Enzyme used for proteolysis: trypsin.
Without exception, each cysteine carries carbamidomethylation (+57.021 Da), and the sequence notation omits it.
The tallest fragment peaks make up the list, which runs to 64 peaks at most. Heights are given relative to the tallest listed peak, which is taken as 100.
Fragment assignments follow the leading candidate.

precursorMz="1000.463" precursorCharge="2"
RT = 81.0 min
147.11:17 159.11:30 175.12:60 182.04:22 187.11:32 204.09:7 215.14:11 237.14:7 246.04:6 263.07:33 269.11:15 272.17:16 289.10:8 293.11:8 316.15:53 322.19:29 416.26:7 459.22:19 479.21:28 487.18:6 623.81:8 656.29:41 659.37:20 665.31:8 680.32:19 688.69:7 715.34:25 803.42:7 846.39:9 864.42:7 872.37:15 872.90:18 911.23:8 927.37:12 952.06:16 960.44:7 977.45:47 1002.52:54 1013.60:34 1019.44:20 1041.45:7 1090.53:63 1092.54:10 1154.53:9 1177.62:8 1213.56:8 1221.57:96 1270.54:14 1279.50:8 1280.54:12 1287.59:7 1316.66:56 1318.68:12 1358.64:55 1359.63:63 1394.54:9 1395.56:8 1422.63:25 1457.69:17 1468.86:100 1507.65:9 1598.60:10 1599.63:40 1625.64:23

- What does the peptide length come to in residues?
  17 residues in total.

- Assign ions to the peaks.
  - y1, 175.12
- y9, 1041.45
- y10, 1154.53
- y12, 1422.63
- b2, 187.11
- b3, 316.15
- b4, 479.21
- b6, 715.34
- b7, 846.39
- y10-CH4SO, 1090.53
- y11-CH4SO, 1221.57
- y13-CH4SO, 1457.69
- a2, 159.11

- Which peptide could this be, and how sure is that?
  SVEYVHMLNATM(+15.99)CATTR (fairly high, 90%)

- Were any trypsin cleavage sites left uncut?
  No, none.

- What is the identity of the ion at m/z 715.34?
  The peak at m/z 715.34 belongs to b6, i.e. the first 6 residues (SVEYVH), charge 1+.

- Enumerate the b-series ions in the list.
  b2, b3, b4, b6 and b7.